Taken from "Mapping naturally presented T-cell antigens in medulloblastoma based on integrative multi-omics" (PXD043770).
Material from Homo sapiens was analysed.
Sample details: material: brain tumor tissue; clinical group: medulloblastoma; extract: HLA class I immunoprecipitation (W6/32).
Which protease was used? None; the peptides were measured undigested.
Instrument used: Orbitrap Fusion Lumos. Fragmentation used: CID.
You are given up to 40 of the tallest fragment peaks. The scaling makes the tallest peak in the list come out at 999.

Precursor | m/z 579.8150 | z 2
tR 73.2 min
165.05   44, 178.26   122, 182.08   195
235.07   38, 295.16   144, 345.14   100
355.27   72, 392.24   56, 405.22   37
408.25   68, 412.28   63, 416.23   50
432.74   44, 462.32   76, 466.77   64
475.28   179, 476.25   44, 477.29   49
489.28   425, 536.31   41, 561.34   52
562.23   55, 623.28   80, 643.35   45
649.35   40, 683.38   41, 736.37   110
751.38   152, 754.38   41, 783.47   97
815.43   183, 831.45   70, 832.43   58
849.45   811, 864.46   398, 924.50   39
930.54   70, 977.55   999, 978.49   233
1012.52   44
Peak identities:
182.08: y(1)
295.16: y(2)
408.25: y(3)
683.38: y(5)
476.25: b(4)
623.28: b(5)
751.38: b(6)
864.46: b(7)
432.74: b(7)(2+)
977.55: b(8)
489.28: b(8)(2+)
355.27: int(KLL)
Ranked matches: {"IQFSM[+15.9949]KLLY": "very high"}
Modifications: oxidation on M5 | Intensity explained: 48% | Bonds covered: 5 of 8 | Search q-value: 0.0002 | Source protein: Sarcospan (SSPN, Q14714) | Position in protein: 117-125 | Precursor neutral mass: 1157.615 Da | Residues whose order the peaks leave open: I1-S4